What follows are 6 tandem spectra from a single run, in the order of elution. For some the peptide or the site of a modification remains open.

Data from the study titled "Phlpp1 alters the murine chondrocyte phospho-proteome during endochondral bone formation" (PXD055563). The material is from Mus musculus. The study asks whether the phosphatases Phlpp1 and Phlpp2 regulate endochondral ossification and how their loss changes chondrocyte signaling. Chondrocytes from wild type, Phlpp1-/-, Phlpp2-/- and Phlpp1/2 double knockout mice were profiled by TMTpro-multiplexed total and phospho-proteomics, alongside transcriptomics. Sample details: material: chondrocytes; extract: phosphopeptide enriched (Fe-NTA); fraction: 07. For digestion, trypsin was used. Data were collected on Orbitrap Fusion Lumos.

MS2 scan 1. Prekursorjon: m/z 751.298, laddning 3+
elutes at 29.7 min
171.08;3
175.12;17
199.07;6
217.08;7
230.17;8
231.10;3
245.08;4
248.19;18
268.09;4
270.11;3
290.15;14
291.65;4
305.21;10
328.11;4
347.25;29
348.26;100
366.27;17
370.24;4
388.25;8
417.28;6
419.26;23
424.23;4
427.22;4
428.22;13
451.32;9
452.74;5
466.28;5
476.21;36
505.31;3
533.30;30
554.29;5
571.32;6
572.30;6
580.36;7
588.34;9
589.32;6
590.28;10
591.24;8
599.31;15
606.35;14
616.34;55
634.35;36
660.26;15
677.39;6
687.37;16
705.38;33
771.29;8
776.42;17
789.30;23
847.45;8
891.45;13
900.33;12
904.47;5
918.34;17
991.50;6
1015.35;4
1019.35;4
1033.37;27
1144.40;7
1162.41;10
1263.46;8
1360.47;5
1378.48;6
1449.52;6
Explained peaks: y1 = 175.12, y2 = 290.15, y4 = 476.21, y5 = 591.24, b1 = 419.26, b2 = 533.30, b3 = 634.35, b4 = 705.38, b5 = 776.42, b6 = 891.45, y6-H3PO4 = 660.26, y7-H3PO4 = 789.30, y8-H3PO4 = 918.34, y9-H3PO4 = 1033.37, y10-H3PO4 = 1162.41, y11-H3PO4 = 1263.46, y12-H3PO4 = 1378.48, y13-H3PO4 = 1449.52, b3-H2O = 616.34, b4-H2O = 687.37, a2 = 505.31, a3 = 606.35, a4 = 677.39, int(DT-H2O) = 199.07, int(DT) = 217.08, int(TE) = 231.10, int(ED) = 245.08, whole tag = 305.21
Top hit: (tmtpro)-NNTAADTEDEES(ph)DGEDR, 0.99
Stretches of unproven order: T7-S12, G14-E15

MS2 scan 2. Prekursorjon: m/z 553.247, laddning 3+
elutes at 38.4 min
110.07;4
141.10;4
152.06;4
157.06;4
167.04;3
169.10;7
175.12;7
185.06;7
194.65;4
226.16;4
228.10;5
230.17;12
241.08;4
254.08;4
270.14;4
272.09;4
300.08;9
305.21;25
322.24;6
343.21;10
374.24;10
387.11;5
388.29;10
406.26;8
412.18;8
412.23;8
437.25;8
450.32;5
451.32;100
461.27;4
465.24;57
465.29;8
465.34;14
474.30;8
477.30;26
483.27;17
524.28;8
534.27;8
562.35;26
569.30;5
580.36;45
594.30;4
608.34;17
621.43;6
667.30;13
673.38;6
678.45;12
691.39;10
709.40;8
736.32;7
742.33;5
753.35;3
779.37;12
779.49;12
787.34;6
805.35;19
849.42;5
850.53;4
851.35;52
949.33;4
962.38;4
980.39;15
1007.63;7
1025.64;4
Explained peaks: y1 = 451.32, y1²⁺ = 226.16, y2 = 580.36, y3 = 709.40, b1 = 465.24, b3 = 667.30, b5 = 949.33, y2-H2O = 562.35, y3-H2O = 691.39, b2-H2O = 534.27, b4-H3PO4 = 736.32, b5-H3PO4 = 851.35, b6-H3PO4 = 980.39, a1 = 437.25, a2 = 524.28, whole tag = 305.21
Top hit: (tmtpro)-C(cam)SDS(ph)DEEK(tmtpro), 0.98
Stretches of unproven order: S2-D3, S4-D5

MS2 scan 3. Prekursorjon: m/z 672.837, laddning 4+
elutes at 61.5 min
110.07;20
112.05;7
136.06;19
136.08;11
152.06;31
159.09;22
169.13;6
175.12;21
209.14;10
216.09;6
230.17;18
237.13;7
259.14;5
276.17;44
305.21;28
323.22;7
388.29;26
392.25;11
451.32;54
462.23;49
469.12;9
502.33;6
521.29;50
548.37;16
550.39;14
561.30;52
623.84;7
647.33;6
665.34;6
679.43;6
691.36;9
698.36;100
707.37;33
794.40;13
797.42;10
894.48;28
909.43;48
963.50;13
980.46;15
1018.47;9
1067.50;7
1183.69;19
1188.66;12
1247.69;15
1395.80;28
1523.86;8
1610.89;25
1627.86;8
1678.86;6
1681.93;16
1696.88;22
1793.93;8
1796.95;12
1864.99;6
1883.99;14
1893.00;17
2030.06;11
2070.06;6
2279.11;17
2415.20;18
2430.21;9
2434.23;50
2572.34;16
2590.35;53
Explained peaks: y1 = 175.12, y2 = 276.17, y4 = 462.23, y5 = 561.30, y6 = 698.36, y7 = 797.42, y8 = 894.48, b1 = 392.25, b2 = 521.29, b3 = 707.37, b4 = 794.40, b5 = 909.43, b6 = 980.46, b7 = 1067.50, b9 = 1627.86, y2-NH3 = 259.14, y9-H3PO4 = 963.50, y10-H3PO4 = 1395.80, y11-H3PO4 = 1523.86, y12-H3PO4 = 1610.89, y13-H3PO4 = 1681.93, y14-H3PO4 = 1796.95, y15-H3PO4 = 1883.99, y16-H3PO4 = 2070.06, b10-H3PO4 = 1696.88, b11-H3PO4 = 1793.93, b12-H3PO4 = 1893.00, b13-H3PO4 = 2030.06, int(VH-CO) = 209.14, int(VH) = 237.13, Imm-H = 110.07, Imm-W = 159.09, whole tag = 305.21
Top hit: (tmtpro)-SEWSDASQK(tmtpro)S(ph)PVHVGETR, 0.99
Stretches of unproven order: Q8-K9, G15-E16

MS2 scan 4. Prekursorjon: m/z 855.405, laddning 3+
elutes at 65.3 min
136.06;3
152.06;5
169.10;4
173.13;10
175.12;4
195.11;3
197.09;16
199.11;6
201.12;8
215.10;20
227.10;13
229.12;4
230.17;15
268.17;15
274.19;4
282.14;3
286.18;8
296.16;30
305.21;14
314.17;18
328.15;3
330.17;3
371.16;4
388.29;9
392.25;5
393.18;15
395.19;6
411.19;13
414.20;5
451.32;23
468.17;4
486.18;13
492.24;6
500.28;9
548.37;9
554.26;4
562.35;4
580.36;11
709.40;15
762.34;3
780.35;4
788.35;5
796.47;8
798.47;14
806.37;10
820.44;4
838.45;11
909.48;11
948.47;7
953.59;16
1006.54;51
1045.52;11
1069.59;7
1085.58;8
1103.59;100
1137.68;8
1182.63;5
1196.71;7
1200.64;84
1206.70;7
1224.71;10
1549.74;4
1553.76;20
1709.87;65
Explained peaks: y1 = 451.32, y2 = 580.36, y3 = 709.40, y4 = 838.45, y5 = 909.48, y6 = 1006.54, y7 = 1103.59, y8 = 1200.64, b2 = 215.10, b3 = 314.17, y2-H2O = 562.35, y4-H2O = 820.44, y7-H2O = 1085.58, y8-H2O = 1182.63, b2-H2O = 197.09, b3-H2O = 296.16, a3 = 286.18, int(PA) = 169.10, int(TV-CO) = 173.13, int(PP) = 195.11, int(PT) = 199.11, int(TV) = 201.12, int(EP) = 227.10, int(VE) = 229.12, int(PET) = 328.15, int(TVE) = 330.17, int(PPAE) = 395.19, int(PTTN) = 414.20, int(PPPAE) = 492.24, whole tag = 305.21
Top hit: (ac)-ATVEPETT(ph)PTTNPPPAEEEK(tmtpro), 0.65; or (ac)-ATVEPET(ph)TPTTNPPPAEEEK(tmtpro), 0.15; or (ac)-ATVEPETTPT(ph)TNPPPAEEEK(tmtpro), 0.15; or (ac)-ATVEPETTPTT(ph)NPPPAEEEK(tmtpro), 0.05

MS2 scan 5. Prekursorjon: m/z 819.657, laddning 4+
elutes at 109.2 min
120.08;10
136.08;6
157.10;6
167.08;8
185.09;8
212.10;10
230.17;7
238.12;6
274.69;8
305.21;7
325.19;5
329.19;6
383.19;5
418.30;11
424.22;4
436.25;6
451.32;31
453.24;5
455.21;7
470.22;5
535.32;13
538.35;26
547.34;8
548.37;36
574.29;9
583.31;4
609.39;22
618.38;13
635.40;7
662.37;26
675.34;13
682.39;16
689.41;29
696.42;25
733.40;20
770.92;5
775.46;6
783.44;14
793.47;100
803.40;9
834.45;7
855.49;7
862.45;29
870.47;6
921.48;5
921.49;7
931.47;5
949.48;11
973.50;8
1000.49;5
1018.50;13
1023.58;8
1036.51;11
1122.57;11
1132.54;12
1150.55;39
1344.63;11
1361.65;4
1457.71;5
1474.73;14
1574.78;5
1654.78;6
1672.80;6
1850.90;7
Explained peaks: y3 = 329.19, y6 = 574.29, y7 = 675.34, y8 = 803.40, y10 = 973.50, y15 = 1574.78, b1 = 418.30, b3 = 618.38, b4 = 689.41, b6-H3PO4 = 855.49, b8-H3PO4 = 1023.58, Imm-F = 120.08, whole tag = 305.21
Top hit: (tmtpro)-LAEAPS(ph)PAPTPSPTPLEDFGLQTSASPGR, 0.80

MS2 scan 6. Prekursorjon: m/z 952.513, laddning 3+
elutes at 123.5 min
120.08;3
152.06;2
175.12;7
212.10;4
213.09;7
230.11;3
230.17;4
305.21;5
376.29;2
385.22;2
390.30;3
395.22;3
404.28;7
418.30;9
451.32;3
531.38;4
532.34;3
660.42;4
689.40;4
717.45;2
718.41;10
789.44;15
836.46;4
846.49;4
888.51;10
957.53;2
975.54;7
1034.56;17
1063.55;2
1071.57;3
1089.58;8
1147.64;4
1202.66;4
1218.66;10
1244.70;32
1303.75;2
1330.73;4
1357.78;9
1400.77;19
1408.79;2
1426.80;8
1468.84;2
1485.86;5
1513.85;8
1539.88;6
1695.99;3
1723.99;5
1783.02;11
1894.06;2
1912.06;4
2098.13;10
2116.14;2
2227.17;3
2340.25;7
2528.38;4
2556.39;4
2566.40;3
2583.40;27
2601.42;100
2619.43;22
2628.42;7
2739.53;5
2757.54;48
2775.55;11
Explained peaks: y1 = 175.12, y6 = 689.40, y7 = 836.46, y9 = 1034.56, y10 = 1147.64, y11 = 1244.70, y12 = 1357.78, b1 = 418.30, b2 = 531.38, b3 = 660.42, b4 = 717.45, b5 = 846.49, b6 = 975.54, b8 = 1218.66, y3-NH3 = 385.22, y13-H3PO4 = 1426.80, y14-H3PO4 = 1539.88, y15-H3PO4 = 1695.99, y16-H3PO4 = 1783.02, y17-H3PO4 = 1912.06, y19-H3PO4 = 2098.13, y20-H3PO4 = 2227.17, y21-H3PO4 = 2340.25, b10-H3PO4 = 1400.77, b11-H3PO4 = 1513.85, b13-H3PO4 = 1723.99, a1 = 390.30, Imm-F = 120.08, whole tag = 305.21
Top hit: (tmtpro)-LLEGEESRIS(ph)LPLPTFSSLNLR, 0.99
Stretches of unproven order: S7-R8, I9-S10, P14-T15, S17-L21